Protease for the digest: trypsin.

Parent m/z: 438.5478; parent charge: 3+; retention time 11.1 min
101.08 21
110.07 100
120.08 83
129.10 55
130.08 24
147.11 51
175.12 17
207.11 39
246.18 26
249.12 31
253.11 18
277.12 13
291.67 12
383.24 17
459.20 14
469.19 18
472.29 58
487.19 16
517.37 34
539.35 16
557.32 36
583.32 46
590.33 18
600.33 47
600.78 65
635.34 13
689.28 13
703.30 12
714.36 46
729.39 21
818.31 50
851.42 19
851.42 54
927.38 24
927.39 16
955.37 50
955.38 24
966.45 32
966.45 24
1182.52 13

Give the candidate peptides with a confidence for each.
LSFDHMAEHVK, 99%

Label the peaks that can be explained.
imm. H = 110.07, imm. F = 120.08, y(1)-H2O = 129.10, y(1) = 147.11, y(2) = 246.18, y(3) = 383.24, internal HMAE = 469.19, internal SFDH = 487.19, y(5) = 583.32, y(10)++ = 600.78, y(6) = 714.36, y(7) = 851.42, y(8) = 966.45, y(10)-H2O = 1182.52